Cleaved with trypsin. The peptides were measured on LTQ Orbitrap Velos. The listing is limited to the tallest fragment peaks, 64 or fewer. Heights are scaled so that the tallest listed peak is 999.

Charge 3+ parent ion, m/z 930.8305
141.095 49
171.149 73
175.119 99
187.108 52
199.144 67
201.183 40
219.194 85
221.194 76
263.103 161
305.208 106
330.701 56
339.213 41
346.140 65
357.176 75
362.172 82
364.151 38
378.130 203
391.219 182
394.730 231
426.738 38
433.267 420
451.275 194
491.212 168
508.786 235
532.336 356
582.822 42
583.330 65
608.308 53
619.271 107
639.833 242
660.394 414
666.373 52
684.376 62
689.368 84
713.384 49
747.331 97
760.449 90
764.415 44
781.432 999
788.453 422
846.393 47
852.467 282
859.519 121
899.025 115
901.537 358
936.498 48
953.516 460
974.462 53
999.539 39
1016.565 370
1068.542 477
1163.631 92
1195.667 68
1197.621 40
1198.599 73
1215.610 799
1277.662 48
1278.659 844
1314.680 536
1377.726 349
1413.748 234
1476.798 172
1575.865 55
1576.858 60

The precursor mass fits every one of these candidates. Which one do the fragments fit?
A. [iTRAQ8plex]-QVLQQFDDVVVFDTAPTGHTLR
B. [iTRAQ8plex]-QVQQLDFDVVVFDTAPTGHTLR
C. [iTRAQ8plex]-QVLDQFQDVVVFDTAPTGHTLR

B = [iTRAQ8plex]-QVQQLDFDVVVFDTAPTGHTLR. Matches (b and y ions) = 21 for A, 24 for B and 21 for C.

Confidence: 99%
Annotated peaks: 171.15 (internal VV-CO), 175.12 (y1+), 199.14 (internal VV), 263.10 (internal DF), 346.14 (internal FDT-H2O), 357.18 (internal QLD), 362.17 (internal FDV), 364.15 (internal FDT), 378.13 (internal DFD), 391.22 (y7++), 426.74 (y8++), 433.27 (b1+), 491.21 (internal LDFD), 532.34 (b2+), 583.33 (y5+), 608.31 (y11++), 660.39 (b3+), 666.37 (y6-H2O+), 684.38 (y6+), 781.43 (y7+), 788.45 (b4+), 852.47 (y8+), 901.54 (b5+), 936.50 (y9-NH3+), 953.52 (y9+), 999.54 (b6-NH3+), 1016.57 (b6+), 1068.54 (y10+), 1163.63 (b7+), 1215.61 (y11+), 1278.66 (b8+), 1314.68 (y12+), 1377.73 (b9+), 1413.75 (y13+), 1476.80 (b10+), 1575.87 (b11+), 1576.86 (b11+ 13C)